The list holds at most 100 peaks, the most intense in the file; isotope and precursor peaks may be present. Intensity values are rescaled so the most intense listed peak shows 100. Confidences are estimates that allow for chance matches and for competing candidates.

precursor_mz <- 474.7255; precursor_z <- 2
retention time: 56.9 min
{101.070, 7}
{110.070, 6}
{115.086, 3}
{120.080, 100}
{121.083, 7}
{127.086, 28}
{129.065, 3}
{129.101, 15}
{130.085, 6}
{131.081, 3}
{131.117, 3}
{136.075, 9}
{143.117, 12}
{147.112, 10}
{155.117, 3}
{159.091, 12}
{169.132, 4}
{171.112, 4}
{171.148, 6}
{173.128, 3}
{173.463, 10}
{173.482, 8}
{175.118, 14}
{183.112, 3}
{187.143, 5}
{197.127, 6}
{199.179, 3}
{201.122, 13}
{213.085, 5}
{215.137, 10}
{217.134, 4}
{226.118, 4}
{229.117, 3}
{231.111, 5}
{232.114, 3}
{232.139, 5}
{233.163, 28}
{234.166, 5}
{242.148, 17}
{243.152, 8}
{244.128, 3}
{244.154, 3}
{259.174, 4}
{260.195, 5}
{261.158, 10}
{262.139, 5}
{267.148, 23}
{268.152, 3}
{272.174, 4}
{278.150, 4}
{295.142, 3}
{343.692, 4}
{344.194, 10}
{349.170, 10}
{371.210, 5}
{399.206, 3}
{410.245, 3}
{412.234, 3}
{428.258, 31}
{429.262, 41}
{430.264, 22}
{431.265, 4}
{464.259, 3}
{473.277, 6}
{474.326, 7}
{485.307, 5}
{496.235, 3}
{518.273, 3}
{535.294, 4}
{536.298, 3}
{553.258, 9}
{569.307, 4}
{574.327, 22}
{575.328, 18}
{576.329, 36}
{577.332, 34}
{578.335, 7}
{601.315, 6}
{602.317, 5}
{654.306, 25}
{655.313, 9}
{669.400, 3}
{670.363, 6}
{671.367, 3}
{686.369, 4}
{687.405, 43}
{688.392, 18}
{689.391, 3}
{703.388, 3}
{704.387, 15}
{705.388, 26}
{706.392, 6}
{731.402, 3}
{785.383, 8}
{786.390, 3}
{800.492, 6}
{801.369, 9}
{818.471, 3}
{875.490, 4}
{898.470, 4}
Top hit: FFTGFSDK (99%)
Modifications: none | Molecular formula: C46H61N9O13 | Theoretical neutral mass: 947.4389 Da | Precursor error: -2.6 ppm | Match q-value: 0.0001 | Stretches of unproven order: none
Fragment assignments: 120.080: imm F, 121.083: imm F M+1, 129.101: y1-H2O, 130.085: y1-NH3, 147.112: y1, 244.128: y2-H2O, 262.139: y2, 267.148: a2, 268.152: a2 M+1, 295.142: b2, 349.170: y3, 496.235: y4, 553.258: y5, 654.306: y6, 655.313: y6 M+1, 801.369: y7

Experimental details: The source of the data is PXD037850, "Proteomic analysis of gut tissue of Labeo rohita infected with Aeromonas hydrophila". The sample was sourced from Labeo rohita. Proteomic comparison of intestine tissue of Labeo rohita (rohu) infected with Aeromonas hydrophila versus PBS-injected controls, sampled 48 hours after challenge. Label-free discovery proteomics on four pooled samples per group, with targeted SRM validation. Recorded for this sample: material: intestine tissue; treatment: vehicle (PBS injection); time: 48 hours post infection. Digestion: trypsin. Instrument: Orbitrap Fusion (fragmentation by HCD).